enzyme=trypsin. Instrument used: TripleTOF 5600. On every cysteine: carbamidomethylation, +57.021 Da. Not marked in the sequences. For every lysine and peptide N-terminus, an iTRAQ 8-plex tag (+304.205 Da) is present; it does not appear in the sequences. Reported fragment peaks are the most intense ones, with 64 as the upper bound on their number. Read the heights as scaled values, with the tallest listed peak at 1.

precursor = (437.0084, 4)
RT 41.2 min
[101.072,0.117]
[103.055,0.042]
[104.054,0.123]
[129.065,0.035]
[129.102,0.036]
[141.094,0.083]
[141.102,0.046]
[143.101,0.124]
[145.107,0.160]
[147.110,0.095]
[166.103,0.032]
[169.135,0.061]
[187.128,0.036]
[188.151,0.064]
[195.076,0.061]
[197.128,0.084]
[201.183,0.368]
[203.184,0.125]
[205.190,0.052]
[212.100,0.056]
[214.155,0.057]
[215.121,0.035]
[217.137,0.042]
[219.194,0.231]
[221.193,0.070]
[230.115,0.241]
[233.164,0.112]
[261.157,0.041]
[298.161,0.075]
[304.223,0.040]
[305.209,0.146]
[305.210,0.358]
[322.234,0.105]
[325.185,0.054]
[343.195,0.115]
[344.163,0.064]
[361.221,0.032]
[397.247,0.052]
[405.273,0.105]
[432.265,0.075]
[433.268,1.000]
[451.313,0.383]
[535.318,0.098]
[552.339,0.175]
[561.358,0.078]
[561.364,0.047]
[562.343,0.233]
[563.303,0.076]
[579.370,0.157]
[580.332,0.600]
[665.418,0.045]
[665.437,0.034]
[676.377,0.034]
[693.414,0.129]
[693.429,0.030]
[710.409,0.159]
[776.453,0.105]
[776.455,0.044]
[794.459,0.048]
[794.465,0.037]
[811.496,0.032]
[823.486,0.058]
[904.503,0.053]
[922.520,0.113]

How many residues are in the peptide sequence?
The peptide has 9 residues.

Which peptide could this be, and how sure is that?
QFLTQLMQK [high, 99%]

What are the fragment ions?
b1 = 433.27; b2 = 580.33; y1 = 451.31; y2-NH3 = 562.34; a2 = 552.34; y3 = 710.41; y2 = 579.37; whole tag = 305.21; b3 = 693.41; internal-LTQ = 343.20; b5 = 922.52; internal-FL-CO = 233.16; a1 = 405.27; y2-H2O = 561.36; b2-NH3 = 563.30; y4 = 823.49; internal-LTQ-H2O = 325.19; b5-H2O = 904.50; a3 = 665.42; b4-H2O = 776.46; internal-FL = 261.16; b4 = 794.47

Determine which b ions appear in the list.
b1, b2, b3, b4 and b5.

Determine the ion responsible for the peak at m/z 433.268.
The m/z 433.268 peak is b1, meaning the first residue (Q), charge 1+.